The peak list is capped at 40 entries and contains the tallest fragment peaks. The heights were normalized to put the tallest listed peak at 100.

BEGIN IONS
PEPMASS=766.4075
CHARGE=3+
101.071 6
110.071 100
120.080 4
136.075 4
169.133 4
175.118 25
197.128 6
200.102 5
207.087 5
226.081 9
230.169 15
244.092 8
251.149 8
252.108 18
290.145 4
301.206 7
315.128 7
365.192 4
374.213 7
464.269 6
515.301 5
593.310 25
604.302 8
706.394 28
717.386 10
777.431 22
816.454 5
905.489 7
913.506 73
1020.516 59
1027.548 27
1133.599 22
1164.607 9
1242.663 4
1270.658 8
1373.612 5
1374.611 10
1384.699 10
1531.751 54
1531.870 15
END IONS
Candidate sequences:
  [+229.1629]-AYEIAQDLHNPVITEQAR	very strong, 99%
Modifications: a TMT 6/10/11-plex tag on the N-terminus | Formula: C98[13C]4H162N27[15N]O32 | Precursor mass error: -0.3 ppm | Protein: Tetratricopeptide repeat protein 29 (NEMVEDRAFT_v1g61117, A7RN65) | Location: 321-338 | Neutral mass: 2296.201 Da | Residues whose order the peaks leave open: T14-E15, Q16-A17
Peak identities: imm. H at 110.071, y8 at 913.506, b7 at 1020.516, b4 at 706.394, y9 at 1027.548, b3 at 593.310, y1 at 175.118, b8 at 1133.599, b5 at 777.431, internal HN at 252.108, tag ion at 230.169, y6 at 717.386, b10 at 1384.699, y10 at 1164.607, b9 at 1270.658, internal QD at 244.092, internal LH at 251.149, y5 at 604.302, internal AQD at 315.128, y3 at 374.213, b6 at 905.489, b1 at 301.206, imm. Q at 101.071, internal PV at 197.128, b2 at 464.269, y7 at 816.454, internal AQ at 200.102, a9 at 1242.663, internal PV-CO at 169.133, internal LHN at 365.192, imm. Y at 136.075

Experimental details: Sampled organism(s): Nematostella vectensis. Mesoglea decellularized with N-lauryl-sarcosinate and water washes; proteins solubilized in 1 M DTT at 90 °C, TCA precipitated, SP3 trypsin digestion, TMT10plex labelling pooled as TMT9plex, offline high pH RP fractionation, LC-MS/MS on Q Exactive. The sample: material: decellularized mesoglea (extracellular matrix). Protein cleavage by trypsin. The peptides were measured on Q Exactive.